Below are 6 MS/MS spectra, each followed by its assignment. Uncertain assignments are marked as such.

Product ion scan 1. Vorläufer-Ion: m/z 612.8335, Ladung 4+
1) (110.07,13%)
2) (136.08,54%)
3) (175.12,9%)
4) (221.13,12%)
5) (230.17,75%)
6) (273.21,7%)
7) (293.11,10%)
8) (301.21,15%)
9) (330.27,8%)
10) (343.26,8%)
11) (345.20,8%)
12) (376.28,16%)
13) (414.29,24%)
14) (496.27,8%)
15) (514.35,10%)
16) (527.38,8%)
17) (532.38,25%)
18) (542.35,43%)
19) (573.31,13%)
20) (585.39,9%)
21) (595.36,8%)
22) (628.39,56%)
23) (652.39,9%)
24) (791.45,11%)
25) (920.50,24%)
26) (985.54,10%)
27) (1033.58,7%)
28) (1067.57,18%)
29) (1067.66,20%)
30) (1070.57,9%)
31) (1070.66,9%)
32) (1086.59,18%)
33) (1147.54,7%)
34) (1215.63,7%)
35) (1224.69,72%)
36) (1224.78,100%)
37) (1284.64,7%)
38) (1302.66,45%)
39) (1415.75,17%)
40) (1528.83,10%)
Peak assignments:
110.07  immonium H
136.08  immonium Y
175.12  y1
230.17  whole tag
532.38  y2
628.39  b3
791.45  b4
920.50  b5
985.54  y7
1033.58  b6
1086.59  y8
1215.63  y9
1284.64  y10-H2O
1302.66  y10
1415.75  y11
1528.83  y12
Sequences that fit:
  (tmt)-GLK(succ)YELISETGGSHDK(tmt)R	0.85

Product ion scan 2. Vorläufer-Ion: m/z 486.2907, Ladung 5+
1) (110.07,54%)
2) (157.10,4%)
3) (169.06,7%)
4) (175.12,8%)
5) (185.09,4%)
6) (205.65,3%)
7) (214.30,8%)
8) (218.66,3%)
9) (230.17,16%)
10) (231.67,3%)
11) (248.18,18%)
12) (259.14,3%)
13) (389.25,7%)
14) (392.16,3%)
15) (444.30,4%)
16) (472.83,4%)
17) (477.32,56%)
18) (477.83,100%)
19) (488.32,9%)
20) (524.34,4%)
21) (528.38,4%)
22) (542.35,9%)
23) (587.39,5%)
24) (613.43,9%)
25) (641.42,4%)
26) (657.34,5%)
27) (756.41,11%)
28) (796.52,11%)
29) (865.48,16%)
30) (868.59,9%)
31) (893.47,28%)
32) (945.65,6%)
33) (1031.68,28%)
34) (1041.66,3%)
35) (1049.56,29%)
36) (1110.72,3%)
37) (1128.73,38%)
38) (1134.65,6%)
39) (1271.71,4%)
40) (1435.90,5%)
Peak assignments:
110.07  immonium H
157.10  int. VG
175.12  y1
185.09  int. PS
230.17  whole tag
259.14  y2-NH3
389.25  y3
472.83  y6++
488.32  y4
524.34  int. PSK(tmt)-H2O
542.35  int. PSK(tmt)
587.39  y5
641.42  int. PSK(tmt)V
657.34  b5
756.41  b6
865.48  a7
893.47  b7
1031.68  y7
1049.56  b9
1110.72  y8-H2O
1128.73  y8
1435.90  y11
Sequences that fit:
  (tmt)-AN(-nh3)GTTVHVGIHPSK(tmt)VVITR	0.70

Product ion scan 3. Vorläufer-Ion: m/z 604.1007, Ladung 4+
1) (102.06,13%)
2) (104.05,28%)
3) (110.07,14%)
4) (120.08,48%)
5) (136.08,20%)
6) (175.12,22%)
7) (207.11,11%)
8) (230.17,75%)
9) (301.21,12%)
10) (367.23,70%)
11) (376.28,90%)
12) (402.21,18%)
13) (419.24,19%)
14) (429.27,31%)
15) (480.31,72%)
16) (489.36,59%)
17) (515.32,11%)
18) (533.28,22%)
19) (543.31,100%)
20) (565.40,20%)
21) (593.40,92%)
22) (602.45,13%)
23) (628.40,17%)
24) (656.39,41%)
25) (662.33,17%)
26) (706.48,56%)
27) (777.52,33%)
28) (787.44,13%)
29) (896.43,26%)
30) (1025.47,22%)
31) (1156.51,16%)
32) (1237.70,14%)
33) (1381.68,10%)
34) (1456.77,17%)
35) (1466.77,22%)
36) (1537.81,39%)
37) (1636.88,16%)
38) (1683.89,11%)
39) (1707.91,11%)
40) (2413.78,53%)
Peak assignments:
102.06  immonium E
110.07  immonium H
230.17  whole tag
367.23  b1
376.28  y1
480.31  b2
489.36  y2
565.40  a3
593.40  b3
602.45  y3
706.48  b4
777.52  b5
1237.70  y8
1456.77  b11
1466.77  y10
1537.81  y11
1636.88  y12
1683.89  b13
1707.91  y13
Sequences that fit:
  (tmt)-HILLAVANDEELNQLLK(tmt), carrying a sodium ion in place of a proton (+21.982 Da) at an undetermined site	0.90

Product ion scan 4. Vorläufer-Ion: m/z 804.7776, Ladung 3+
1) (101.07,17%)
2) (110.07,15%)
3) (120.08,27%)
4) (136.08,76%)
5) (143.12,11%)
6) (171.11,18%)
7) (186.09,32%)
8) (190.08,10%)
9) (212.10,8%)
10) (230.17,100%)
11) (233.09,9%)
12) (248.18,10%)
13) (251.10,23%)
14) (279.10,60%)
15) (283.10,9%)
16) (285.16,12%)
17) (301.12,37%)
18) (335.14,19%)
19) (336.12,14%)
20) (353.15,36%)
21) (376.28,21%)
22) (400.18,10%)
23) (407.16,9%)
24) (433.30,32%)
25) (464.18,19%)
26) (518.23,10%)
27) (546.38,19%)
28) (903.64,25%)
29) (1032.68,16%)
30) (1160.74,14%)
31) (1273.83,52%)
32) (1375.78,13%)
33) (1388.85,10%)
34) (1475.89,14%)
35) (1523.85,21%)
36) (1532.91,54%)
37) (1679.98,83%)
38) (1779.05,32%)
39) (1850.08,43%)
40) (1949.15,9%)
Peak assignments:
101.07  immonium Q
120.08  immonium F
136.08  immonium Y
143.12  int. VA-CO
171.11  int. VA
186.09  int. GQ
230.17  whole tag
251.10  a2
279.10  b2
285.16  int. GQV
301.12  int. DGQ
336.12  b3
376.28  y1
400.18  int. DGQV
407.16  int. FGSD
433.30  y2
464.18  b4
546.38  y3
903.64  y4
1032.68  y5
1160.74  y6
1273.83  y7
1388.85  y8
1475.89  y9
1532.91  y10
1679.98  y11
1779.05  y12
1850.08  y13
1949.15  y14
Sequences that fit:
  YDGQVAVFGSDLQEK(tmt)LGK(tmt)	0.99

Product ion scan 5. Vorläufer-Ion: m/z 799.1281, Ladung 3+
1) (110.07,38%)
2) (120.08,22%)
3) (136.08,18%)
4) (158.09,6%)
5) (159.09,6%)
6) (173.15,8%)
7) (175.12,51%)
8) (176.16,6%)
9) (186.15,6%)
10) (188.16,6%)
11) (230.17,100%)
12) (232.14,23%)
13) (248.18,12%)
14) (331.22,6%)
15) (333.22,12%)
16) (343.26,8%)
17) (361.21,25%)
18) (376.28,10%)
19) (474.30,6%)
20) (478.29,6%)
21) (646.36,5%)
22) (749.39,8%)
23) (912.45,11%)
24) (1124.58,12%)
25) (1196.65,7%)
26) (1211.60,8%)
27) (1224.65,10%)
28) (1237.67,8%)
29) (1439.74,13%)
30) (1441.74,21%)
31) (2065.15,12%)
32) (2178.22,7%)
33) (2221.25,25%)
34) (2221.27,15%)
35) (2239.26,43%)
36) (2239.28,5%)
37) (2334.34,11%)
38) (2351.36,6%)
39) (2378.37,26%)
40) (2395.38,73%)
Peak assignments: none
Sequences that fit: unidentified

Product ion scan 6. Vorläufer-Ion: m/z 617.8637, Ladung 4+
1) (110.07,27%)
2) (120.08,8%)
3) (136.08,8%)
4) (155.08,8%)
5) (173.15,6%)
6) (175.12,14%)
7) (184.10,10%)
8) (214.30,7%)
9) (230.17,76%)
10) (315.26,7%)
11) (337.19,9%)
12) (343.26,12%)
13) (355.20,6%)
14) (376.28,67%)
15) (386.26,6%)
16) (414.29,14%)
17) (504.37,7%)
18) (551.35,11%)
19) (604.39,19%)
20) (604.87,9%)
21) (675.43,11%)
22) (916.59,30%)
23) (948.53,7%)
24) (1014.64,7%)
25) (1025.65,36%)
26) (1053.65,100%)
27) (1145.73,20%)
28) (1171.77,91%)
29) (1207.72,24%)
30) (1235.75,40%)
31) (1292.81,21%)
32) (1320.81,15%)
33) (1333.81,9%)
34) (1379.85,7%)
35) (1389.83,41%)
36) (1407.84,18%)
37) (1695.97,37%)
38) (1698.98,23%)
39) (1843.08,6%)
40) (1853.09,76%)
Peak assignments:
110.07  immonium H
230.17  whole tag
315.26  a1
343.26  b1
355.20  int. PGLS
376.28  y1
604.39  y2
675.43  y3
916.59  b4
948.53  y6
1025.65  a5
1053.65  b5
1207.72  b7
1292.81  a8
1320.81  b8
1379.85  a9
1389.83  b9-H2O
1407.84  b9
Sequences that fit:
  (tmt)-IK(tmt)SEHPGLSIGDTAK(succ)K(tmt)	0.90

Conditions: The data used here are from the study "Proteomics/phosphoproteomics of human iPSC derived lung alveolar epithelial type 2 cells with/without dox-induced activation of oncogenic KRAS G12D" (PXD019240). Sampled organism(s): Homo sapiens. The sample was digested using trypsin. Note that the instrument was Q Exactive HF-X. Processing: isotope clusters collapsed and converted to charge 1; other peaks left as measured.